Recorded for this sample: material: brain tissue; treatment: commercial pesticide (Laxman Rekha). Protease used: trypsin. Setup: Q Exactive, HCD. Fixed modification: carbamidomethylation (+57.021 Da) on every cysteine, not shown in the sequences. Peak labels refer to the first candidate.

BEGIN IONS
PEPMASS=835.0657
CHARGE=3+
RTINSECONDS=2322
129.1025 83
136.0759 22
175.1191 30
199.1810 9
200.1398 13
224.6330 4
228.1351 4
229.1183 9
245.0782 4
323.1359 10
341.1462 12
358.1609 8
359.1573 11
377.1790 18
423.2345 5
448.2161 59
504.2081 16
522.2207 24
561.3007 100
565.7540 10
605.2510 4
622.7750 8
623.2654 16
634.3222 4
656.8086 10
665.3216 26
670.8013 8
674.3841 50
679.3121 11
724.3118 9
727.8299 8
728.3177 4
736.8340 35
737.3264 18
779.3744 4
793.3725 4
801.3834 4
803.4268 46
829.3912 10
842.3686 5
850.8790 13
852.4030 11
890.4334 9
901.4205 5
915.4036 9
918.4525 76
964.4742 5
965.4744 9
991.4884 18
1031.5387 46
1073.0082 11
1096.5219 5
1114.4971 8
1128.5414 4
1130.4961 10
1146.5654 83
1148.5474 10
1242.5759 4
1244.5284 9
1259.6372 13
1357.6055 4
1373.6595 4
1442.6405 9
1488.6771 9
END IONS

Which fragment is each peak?
175.1191  y_1 +R
377.1790  y_3 +SD
448.2161  y_4 +A
561.3007  y_5 +L
674.3841  y_6 +I
803.4268  y_7 +E
918.4525  y_8 +D
1031.5387  y_9 +L
1146.5654  y_10 +D
1259.6372  y_11 +I
890.4334  y_15^2+
991.4884  y_17^2+ +TT
1073.0082  y_18^2+ +Y
359.1573  b_3 +DDK
522.2207  b_4 +Y
623.2654  b_5 +T
724.3118  b_6 +T
852.4030  b_7 +K
1130.4961  b_9 +YD
565.7540  b_9^2+
1244.5284  b_10 +N
622.7750  b_10^2+
1357.6055  b_11 +I
679.3121  b_11^2+
736.8340  b_12^2+ +D
793.3725  b_13^2+ +L
850.8790  b_14^2+ +D
915.4036  b_15^2+ +E
901.4205  y_8-17
1128.5414  y_10-18
341.1462  b_3-18
504.2081  b_4-18
605.2510  b_5-18
670.8013  b_11-17^2+
727.8299  b_12-18^2+
728.3177  b_12-17^2+
842.3686  b_14-17^2+
829.3912  precursor-17^3+
200.1398  int NI-28
228.1351  int NI
229.1183  int ID
245.0782  int DE
358.1609  int LDE
136.0759  immonium Y

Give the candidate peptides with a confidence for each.
DDKYTTKYDNIDLDEILASDR - 99%

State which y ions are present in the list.
y1, y3, y4, y5, y6, y7, y8, y9, y10, y11, y15, y17 and y18.

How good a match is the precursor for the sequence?
The calculated m/z equals 835.0660; accordingly, the error equals -0.4 ppm.

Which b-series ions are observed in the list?
b3, b4, b5, b6, b7, b9, b10, b11, b12, b13, b14 and b15.

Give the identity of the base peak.
m/z 561.3007 is due to y_5, that is, the last 5 residues (LASDR), charge 1+.